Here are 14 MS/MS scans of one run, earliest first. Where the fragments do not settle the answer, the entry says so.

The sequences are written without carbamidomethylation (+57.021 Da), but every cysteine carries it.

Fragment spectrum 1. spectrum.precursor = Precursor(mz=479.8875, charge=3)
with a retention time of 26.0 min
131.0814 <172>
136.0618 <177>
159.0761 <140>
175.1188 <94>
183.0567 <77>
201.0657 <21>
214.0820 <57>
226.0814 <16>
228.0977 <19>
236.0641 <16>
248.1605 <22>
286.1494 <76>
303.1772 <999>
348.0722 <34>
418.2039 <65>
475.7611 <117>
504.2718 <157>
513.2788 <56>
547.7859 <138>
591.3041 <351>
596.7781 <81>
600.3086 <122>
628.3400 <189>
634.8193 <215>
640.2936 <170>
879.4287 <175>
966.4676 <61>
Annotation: 175.1188 -> y1, 303.1772 -> y2, 418.2039 -> y3, 628.3400 -> y5, 596.7781 -> y10++, 640.2936 -> y11++, 159.0761 -> b2, 286.1494 -> y2-NH3, 513.2788 -> y4-H2O, 475.7611 -> y8-H3PO4++, 504.2718 -> y9-H3PO4++, 547.7859 -> y10-H3PO4++, 591.3041 -> y11-H3PO4++, 634.8193 -> y12-H3PO4++, 228.0977 -> b3-H2O, 131.0814 -> a2
Best hit: ASSSGPRS[Phospho]PLDQR
Confidence in the match: 98%
Mods: phosphorylation on S8
Precursor mass error: -0.2 ppm
Bonds covered: 6 of 12
From protein: Chromodomain-helicase-DNA-binding protein 1 (CHD1, O14646)
Location: 1670-1682
Species: Homo sapiens

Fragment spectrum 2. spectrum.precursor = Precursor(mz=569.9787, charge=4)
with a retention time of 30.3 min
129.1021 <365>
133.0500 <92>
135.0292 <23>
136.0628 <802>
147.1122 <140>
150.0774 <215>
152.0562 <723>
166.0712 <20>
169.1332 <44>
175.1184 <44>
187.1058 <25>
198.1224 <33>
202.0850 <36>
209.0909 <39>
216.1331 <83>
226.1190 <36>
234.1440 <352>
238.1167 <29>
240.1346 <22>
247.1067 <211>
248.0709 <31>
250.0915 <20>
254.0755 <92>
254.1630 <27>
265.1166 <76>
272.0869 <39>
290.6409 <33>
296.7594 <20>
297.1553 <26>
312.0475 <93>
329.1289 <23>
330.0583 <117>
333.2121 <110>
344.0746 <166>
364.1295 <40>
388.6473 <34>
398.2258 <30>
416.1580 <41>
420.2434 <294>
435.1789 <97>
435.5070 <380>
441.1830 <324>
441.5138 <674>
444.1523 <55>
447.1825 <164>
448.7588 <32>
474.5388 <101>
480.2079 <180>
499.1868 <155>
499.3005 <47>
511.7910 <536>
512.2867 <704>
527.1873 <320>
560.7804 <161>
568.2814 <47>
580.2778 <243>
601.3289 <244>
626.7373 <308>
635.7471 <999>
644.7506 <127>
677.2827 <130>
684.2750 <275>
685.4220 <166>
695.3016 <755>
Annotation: 147.1122 -> y1, 234.1440 -> y2, 333.2121 -> y3, 420.2434 -> y4, 580.2778 -> y5, 290.6409 -> y5++, 695.3016 -> y6, 129.1021 -> y1-H2O, 216.1331 -> y2-H2O, 527.1873 -> b4-H2O, 644.7506 -> b11-H3PO4++, 265.1166 -> a2, 416.1580 -> internal YDH
Best hit: EYDHMNGSRES[Phospho]PVDCSVSK
Confidence in the match: 75%
Not ruled out: EYDHMNGS[Phospho]RESPVDCSVSK, probability 15%
The doubt is over which residue is modified.
From protein: Friend leukemia integration 1 transcription factor (FLI1, Q01543)
Location: 69-87
Species: Homo sapiens

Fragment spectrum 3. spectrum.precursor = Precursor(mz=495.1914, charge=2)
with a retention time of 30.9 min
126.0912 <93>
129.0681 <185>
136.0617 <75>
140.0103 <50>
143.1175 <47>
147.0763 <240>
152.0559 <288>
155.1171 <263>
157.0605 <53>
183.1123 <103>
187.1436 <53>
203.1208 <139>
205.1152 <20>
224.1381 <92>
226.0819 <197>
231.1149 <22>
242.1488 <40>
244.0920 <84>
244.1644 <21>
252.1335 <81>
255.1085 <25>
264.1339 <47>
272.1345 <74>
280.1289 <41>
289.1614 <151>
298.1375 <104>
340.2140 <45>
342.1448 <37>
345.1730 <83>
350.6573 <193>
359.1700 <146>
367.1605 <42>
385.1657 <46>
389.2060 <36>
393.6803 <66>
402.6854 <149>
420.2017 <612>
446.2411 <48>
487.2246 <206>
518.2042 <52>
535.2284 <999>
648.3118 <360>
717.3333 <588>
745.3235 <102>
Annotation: 289.1614 -> y2, 420.2017 -> y3, 535.2284 -> y4, 648.3118 -> y5, 272.1345 -> y2-NH3, 518.2042 -> y4-NH3, 717.3333 -> y6-H3PO4, 359.1700 -> y6-H3PO4++, 402.6854 -> y7-H3PO4++, 157.0605 -> b2-H2O, 244.0920 -> b3-H3PO4, 147.0763 -> a2
Best hit: SSS[Phospho]LDMNR
Confidence in the match: 90%
Not ruled out: SS[Phospho]SLDMNR, probability 5%
The doubt is over which residue is modified.
Mods: phosphorylation on S3
Precursor mass error: -0.3 ppm
Bonds covered: 4 of 7
From protein: RalBP1-associated Eps domain-containing protein 1 (REPS1, Q96D71)
Location: 560-567
Species: Homo sapiens

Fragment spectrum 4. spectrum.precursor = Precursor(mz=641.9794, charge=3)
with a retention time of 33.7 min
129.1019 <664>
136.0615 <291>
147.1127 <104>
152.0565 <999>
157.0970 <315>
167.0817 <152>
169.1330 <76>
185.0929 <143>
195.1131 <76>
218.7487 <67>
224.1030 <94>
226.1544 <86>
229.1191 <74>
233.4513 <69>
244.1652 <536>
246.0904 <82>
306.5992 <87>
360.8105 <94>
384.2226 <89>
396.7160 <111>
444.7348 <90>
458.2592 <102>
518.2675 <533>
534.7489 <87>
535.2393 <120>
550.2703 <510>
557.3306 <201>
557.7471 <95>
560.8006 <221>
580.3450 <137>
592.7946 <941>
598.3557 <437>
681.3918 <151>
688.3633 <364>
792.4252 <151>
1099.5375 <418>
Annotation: 147.1127 -> y1, 244.1652 -> y2, 598.3557 -> y6, 458.2592 -> b4, 557.3306 -> b5, 688.3633 -> b6, 129.1019 -> y1-H2O, 226.1544 -> y2-H2O, 384.2226 -> y4-H2O, 580.3450 -> y6-H2O, 681.3918 -> y7-H3PO4
Best hit: KTEVVMNSQQT[Phospho]PVGTPK
Confidence in the match: 85%
Mods: phosphorylation on T11
Precursor mass error: -0.5 ppm
Bonds covered: 6 of 16
From protein: Paralemmin-1 (PALM, O75781)
Location: 131-147
Species: Homo sapiens

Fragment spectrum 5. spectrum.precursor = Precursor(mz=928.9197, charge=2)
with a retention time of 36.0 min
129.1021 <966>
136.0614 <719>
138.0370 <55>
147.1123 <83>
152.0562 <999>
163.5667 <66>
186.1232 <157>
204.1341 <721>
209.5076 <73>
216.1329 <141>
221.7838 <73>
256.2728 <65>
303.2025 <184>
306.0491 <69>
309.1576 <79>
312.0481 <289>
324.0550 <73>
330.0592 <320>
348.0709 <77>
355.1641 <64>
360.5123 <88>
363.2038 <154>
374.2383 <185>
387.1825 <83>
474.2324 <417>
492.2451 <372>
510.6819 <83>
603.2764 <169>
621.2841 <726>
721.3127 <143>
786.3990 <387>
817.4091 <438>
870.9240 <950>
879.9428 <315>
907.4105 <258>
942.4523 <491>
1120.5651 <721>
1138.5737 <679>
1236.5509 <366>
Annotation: 147.1123 -> y1, 204.1341 -> y2, 303.2025 -> y3, 374.2383 -> y4, 786.3990 -> y8, 1236.5509 -> y12, 363.2038 -> b3, 492.2451 -> b4, 621.2841 -> b5, 817.4091 -> b7, 129.1021 -> y1-H2O, 186.1232 -> y2-H2O, 942.4523 -> y10-H3PO4, 1138.5737 -> y12-H3PO4, 474.2324 -> b4-H2O, 603.2764 -> b5-H2O, 216.1329 -> internal SK
Best hit: FSKEEPVSS[Phospho]GPEEAVGK
Confidence in the match: 85%
Not ruled out: FSKEEPVS[Phospho]SGPEEAVGK, probability 15%
The doubt is over which residue is modified.
Mods: phosphorylation on S9
Precursor mass error: +0.4 ppm
Bonds covered: 9 of 16
From protein: Nucleolar protein 56 (NOP56, O00567)
Location: 562-578
Species: Homo sapiens

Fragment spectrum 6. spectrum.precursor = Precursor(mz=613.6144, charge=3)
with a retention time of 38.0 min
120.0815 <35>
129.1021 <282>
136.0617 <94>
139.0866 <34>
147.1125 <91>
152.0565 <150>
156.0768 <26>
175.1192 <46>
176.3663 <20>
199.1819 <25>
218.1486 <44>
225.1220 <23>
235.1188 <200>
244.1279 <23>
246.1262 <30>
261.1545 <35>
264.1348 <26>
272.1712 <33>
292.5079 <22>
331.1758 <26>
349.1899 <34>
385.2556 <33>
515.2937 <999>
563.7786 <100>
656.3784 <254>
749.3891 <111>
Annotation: 147.1125 -> y1, 218.1486 -> y2, 349.1899 -> y3, 656.3784 -> y6, 235.1188 -> b2, 129.1021 -> y1-H2O
Best hit: HPTGNS[Phospho]ITKS[Phospho]PPLMAK
Confidence in the match: 35%
Not ruled out: HPTGNSIT[Phospho]KS[Phospho]PPLMAK, probability 20%; HPT[Phospho]GNSITKS[Phospho]PPLMAK, probability 20%; HPTGNS[Phospho]IT[Phospho]KSPPLMAK, probability 5%
The doubt is over which residue is modified.
From protein: DENN domain-containing protein 4C (DENND4C, Q5VZ89)
Location: 732-747
Species: Homo sapiens

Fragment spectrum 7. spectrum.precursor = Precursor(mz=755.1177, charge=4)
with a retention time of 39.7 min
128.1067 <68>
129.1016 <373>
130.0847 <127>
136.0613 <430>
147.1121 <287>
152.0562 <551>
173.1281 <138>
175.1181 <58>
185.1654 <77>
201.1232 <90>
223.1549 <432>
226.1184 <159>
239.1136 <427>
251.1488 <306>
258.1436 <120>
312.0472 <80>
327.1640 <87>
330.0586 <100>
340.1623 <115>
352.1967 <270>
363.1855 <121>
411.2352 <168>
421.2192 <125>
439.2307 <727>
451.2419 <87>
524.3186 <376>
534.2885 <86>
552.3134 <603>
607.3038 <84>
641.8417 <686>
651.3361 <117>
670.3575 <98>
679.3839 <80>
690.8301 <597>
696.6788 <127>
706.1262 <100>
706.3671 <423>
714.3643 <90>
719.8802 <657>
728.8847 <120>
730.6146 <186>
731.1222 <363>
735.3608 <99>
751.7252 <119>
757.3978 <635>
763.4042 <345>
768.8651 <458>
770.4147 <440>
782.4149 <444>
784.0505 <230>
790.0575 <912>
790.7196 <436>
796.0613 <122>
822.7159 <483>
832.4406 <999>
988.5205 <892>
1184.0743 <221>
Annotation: 147.1121 -> y1, 363.1855 -> y3, 832.4406 -> y8, 690.8301 -> y12++, 822.7159 -> y21+++, 201.1232 -> b2, 439.2307 -> b4, 552.3134 -> b5, 129.1016 -> y1-H2O, 130.0847 -> y1-NH3, 258.1436 -> y2-H2O, 641.8417 -> y12-H3PO4++, 421.2192 -> b4-H2O, 770.4147 -> b14-H3PO4++, 173.1281 -> a2, 411.2352 -> a4, 524.3186 -> a5, 730.6146 -> p-H3PO4++++, 340.1623 -> internal TTH, 352.1967 -> internal THI
Best hit: VTTHIPQT[Phospho]PVRPETPNRT[Phospho]PSATLSEK
Confidence in the match: 75%
Not ruled out: VTTHIPQTPVRPET[Phospho]PNRT[Phospho]PSATLSEK, probability 10%
The doubt is over which residue is modified.
From protein: Transcription initiation factor TFIID subunit 3 (TAF3, Q5VWG9)
Location: 326-351
Species: Homo sapiens

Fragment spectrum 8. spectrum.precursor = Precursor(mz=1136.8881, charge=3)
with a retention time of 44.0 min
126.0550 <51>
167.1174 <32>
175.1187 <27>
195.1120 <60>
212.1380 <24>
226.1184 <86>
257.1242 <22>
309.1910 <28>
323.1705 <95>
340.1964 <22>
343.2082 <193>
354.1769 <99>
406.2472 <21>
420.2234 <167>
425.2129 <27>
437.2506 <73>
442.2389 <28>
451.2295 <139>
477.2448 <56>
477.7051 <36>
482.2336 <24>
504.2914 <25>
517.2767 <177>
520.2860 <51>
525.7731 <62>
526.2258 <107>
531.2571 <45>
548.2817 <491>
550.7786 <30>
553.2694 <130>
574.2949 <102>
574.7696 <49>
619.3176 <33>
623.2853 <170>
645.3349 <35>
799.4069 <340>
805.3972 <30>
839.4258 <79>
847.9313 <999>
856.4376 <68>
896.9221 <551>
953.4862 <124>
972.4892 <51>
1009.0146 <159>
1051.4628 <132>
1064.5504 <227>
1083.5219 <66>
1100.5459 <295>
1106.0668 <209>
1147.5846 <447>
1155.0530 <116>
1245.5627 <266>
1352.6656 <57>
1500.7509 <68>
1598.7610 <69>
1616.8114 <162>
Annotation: 175.1187 -> y1, 343.2082 -> y3, 477.7051 -> y8++, 1051.4628 -> y9, 526.2258 -> y9++, 1245.5627 -> y11, 623.2853 -> y11++, 896.9221 -> y16++, 1155.0530 -> y21++, 425.2129 -> b4, 553.2694 -> b5, 972.4892 -> b9, 1100.5459 -> b10, 1616.8114 -> b15, 856.4376 -> y8-H3PO4, 953.4862 -> y9-H3PO4, 477.2448 -> y9-H3PO4++, 525.7731 -> y10-H3PO4++, 1147.5846 -> y11-H3PO4, 574.2949 -> y11-H3PO4++, 1500.7509 -> y14-H3PO4, 799.4069 -> y15-H3PO4++, 847.9313 -> y16-H3PO4++, 1009.0146 -> y19-H3PO4++, 1106.0668 -> y21-H3PO4++, 1083.5219 -> b10-NH3, 167.1174 -> internal PP-CO, 195.1120 -> internal PP, 226.1184 -> internal PQ, 257.1242 -> internal QQ, 323.1705 -> internal QPP, 354.1769 -> internal PQQ, 420.2234 -> internal QPPP, 451.2295 -> internal QQPP, 482.2336 -> internal PQQQ, 517.2767 -> internal PPPPQ, 548.2817 -> internal PPPQQ, 645.3349 -> internal PPPQQP
Best hit: APQQQPPPQQPPPPQPPPQQPPPPPSYS[Phospho]PAR
Confidence in the match: 80%
Not ruled out: APQQQPPPQQPPPPQPPPQQPPPPPS[Phospho]YSPAR, probability 10%
The doubt is over which residue is modified.
From protein: Heterogeneous nuclear ribonucleoprotein U-like protein 1 (HNRNPUL1, Q9BUJ2)
Location: 691-721
Species: Homo sapiens

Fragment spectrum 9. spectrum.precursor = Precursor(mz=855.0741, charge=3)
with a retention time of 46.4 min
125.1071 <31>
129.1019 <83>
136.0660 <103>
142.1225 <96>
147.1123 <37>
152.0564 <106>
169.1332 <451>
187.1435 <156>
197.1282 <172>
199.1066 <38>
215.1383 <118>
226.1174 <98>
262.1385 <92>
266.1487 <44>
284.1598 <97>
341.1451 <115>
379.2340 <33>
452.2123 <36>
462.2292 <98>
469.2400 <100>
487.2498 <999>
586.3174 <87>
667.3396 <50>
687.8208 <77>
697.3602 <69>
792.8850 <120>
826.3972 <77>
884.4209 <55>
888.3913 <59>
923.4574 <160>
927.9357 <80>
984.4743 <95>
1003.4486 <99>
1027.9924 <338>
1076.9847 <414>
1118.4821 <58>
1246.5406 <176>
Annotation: 147.1123 -> y1, 262.1385 -> y2, 487.2498 -> y4, 586.3174 -> y5, 1003.4486 -> y8, 1118.4821 -> y9, 1246.5406 -> y11, 687.8208 -> y12++, 792.8850 -> y14++, 1076.9847 -> y19++, 215.1383 -> b2, 129.1019 -> y1-H2O, 469.2400 -> y4-H2O, 826.3972 -> y7-NH3, 884.4209 -> y16-H3PO4++, 927.9357 -> y17-H3PO4++, 984.4743 -> y18-H3PO4++, 1027.9924 -> y19-H3PO4++, 197.1282 -> b2-H2O, 187.1435 -> a2, 199.1066 -> internal TP, 226.1174 -> internal PQ, 266.1487 -> internal PVS-H2O, 284.1598 -> internal PVS, 341.1451 -> internal PQD
Best hit: LTPVSLSNS[Phospho]PIKGADCQEVPQDK
Confidence in the match: 90%
Not ruled out: LTPVSLS[Phospho]NSPIKGADCQEVPQDK, probability 5%
The doubt is over which residue is modified.
Mods: phosphorylation on S9
Precursor mass error: -1.3 ppm
Bonds covered: 11 of 22
From protein: Transcriptional regulator ATRX (ATRX, P46100)
Location: 590-612
Species: Homo sapiens

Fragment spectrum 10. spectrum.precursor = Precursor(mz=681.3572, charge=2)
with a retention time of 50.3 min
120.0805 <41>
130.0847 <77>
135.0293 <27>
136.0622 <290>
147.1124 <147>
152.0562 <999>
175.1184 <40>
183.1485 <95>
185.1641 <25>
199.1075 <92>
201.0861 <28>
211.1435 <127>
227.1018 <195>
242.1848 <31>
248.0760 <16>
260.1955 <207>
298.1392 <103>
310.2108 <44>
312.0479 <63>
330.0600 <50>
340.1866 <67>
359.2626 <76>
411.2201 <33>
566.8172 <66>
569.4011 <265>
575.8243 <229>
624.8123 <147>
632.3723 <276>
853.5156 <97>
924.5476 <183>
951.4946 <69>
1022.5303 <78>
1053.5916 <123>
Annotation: 147.1124 -> y1, 260.1955 -> y2, 359.2626 -> y3, 569.4011 -> y5, 951.4946 -> y8, 1022.5303 -> y9, 624.8123 -> y11++, 211.1435 -> b2, 340.1866 -> b3, 411.2201 -> b4, 130.0847 -> y1-NH3, 242.1848 -> y2-H2O, 853.5156 -> y8-H3PO4, 924.5476 -> y9-H3PO4, 1053.5916 -> y10-H3PO4, 575.8243 -> y11-H3PO4++, 183.1485 -> a2, 632.3723 -> p-H3PO4++, 199.1075 -> internal PE-CO, 201.0861 -> internal EA, 227.1018 -> internal PE, 298.1392 -> internal PEA, 310.2108 -> internal PLV
Best hit: LPEASQS[Phospho]PLVLK
Confidence in the match: 80%
Not ruled out: LPEAS[Phospho]QSPLVLK, probability 20%
The doubt is over which residue is modified.
From protein: Metastasis-associated protein MTA1 (MTA1, Q13330)
Location: 516-527
Species: Homo sapiens

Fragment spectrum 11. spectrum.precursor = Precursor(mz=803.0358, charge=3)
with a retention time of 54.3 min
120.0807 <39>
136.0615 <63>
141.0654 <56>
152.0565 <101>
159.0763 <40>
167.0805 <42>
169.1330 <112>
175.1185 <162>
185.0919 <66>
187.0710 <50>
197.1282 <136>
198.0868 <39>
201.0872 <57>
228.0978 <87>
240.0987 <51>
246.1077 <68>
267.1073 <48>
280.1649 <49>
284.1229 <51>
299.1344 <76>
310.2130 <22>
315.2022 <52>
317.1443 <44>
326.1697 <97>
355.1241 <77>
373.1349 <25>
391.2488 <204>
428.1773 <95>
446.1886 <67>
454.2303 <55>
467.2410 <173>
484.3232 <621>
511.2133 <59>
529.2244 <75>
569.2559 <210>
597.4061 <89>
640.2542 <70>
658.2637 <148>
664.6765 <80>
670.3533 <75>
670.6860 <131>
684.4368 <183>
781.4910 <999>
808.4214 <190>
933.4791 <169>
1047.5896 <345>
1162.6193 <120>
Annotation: 175.1185 -> y1, 484.3232 -> y4, 597.4061 -> y5, 684.4368 -> y6, 781.4910 -> y7, 391.2488 -> y7++, 246.1077 -> b3, 317.1443 -> b4, 446.1886 -> b5, 228.0978 -> b3-H2O, 299.1344 -> b4-H2O, 428.1773 -> b5-H2O, 529.2244 -> b6-H2O, 658.2637 -> b7-H2O, 141.0654 -> internal GT-H2O, 159.0763 -> internal GT, 167.0805 -> internal PS-H2O, 169.1330 -> internal PV-CO, 185.0919 -> internal PS, 197.1282 -> internal PV, 201.0872 -> internal AE, 310.2130 -> internal PLV, 326.1697 -> internal EPV, 355.1241 -> internal EQD-H2O, 373.1349 -> internal EQD, 454.2303 -> internal PVEQ, 569.2559 -> internal PVEQD
Best hit: SGTAETEPVEQDS[Phospho]SQPSLPLVR
Confidence in the match: 50%
Not ruled out: SGTAETEPVEQDSS[Phospho]QPSLPLVR, probability 35%; SGTAET[Phospho]EPVEQDSSQPSLPLVR, probability 5%
The doubt is over which residue is modified.
From protein: TP53-binding protein 1 (TP53BP1, Q12888)
Location: 818-839
Species: Homo sapiens

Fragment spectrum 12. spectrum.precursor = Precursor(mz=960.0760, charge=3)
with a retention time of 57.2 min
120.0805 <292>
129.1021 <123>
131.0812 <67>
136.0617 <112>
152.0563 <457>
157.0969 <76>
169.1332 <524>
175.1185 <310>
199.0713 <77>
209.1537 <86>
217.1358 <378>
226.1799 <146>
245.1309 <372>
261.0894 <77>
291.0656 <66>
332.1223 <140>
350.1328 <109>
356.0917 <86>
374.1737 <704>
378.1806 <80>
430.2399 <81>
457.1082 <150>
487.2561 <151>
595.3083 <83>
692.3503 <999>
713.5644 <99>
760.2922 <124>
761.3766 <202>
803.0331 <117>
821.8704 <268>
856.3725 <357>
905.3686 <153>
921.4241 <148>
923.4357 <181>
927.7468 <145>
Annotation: 175.1185 -> y1, 692.3503 -> y5, 245.1309 -> b2, 374.1737 -> b3, 487.2561 -> b4, 761.3766 -> y6-H3PO4, 821.8704 -> y14-H3PO4++, 905.3686 -> y15-H3PO4++, 217.1358 -> a2, 261.0894 -> internal ME, 120.0805 -> imm. F
Best hit: LMELLNEKS[Phospho]PSSQETHDS[Phospho]PFCLR
Confidence in the match: 80%

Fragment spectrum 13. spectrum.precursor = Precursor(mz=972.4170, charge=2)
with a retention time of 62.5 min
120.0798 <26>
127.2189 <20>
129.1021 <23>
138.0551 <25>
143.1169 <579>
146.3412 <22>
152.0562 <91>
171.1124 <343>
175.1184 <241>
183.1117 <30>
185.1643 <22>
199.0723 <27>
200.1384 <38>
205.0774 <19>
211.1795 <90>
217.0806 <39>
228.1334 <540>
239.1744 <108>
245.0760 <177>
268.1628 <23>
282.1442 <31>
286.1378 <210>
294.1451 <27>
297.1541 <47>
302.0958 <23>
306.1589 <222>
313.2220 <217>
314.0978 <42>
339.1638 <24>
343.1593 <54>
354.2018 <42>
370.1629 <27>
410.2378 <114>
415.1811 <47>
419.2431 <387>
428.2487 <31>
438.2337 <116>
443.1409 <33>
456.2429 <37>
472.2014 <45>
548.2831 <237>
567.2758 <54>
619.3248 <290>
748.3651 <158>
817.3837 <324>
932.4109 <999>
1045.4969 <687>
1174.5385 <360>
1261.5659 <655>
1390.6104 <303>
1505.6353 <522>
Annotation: 175.1184 -> y1, 306.1589 -> y2, 419.2431 -> y3, 548.2831 -> y4, 619.3248 -> y5, 748.3651 -> y6, 171.1124 -> b2, 228.1334 -> b3, 456.2429 -> b5, 817.3837 -> y7-H3PO4, 932.4109 -> y8-H3PO4, 1045.4969 -> y9-H3PO4, 1174.5385 -> y10-H3PO4, 1261.5659 -> y11-H3PO4, 1390.6104 -> y12-H3PO4, 1505.6353 -> y13-H3PO4, 438.2337 -> b5-H2O, 567.2758 -> b6-H2O, 143.1169 -> a2, 200.1384 -> a3, 428.2487 -> a5, 199.0723 -> internal ES-H2O, 217.0806 -> internal ES, 245.0760 -> internal DE, 286.1378 -> internal GLD, 415.1811 -> internal GLDE
Best hit: GIGLDESELDS[Phospho]EAELMR
Confidence in the match: 99%
Mods: phosphorylation on S11
Precursor mass error: -1.9 ppm
Bonds covered: 9 of 16
From protein: Trimethylguanosine synthase (TGS1, Q96RS0)
Location: 79-95
Species: Homo sapiens

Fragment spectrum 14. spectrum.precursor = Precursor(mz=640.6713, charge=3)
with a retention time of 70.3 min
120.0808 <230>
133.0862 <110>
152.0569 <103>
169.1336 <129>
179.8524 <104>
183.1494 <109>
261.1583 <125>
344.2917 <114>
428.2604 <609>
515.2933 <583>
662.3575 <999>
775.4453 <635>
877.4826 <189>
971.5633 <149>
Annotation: 428.2604 -> y4, 515.2933 -> y5, 662.3575 -> y6, 775.4453 -> y7, 971.5633 -> y9, 261.1583 -> internal LF, 120.0808 -> imm. F
Best hit: GLPLGSAVSS[Phospho]PVLFSPVGR
Confidence in the match: 60%
Not ruled out: GLPLGSAVS[Phospho]SPVLFSPVGR, probability 15%; GLPLGS[Phospho]AVSSPVLFSPVGR, probability 15%
The doubt is over which residue is modified.
From protein: Nuclear pore complex protein Nup133 (NUP133, Q8WUM0)
Location: 36-54
Species: Homo sapiens

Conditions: This sample is of Homo sapiens origin. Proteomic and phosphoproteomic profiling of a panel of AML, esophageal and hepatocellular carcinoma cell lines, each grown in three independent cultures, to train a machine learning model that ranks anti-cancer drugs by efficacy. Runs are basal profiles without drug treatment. Recorded for this sample: material: cancer cell line. The proteins had been digested by trypsin. Measurements were performed with Q Exactive Plus as the instrument.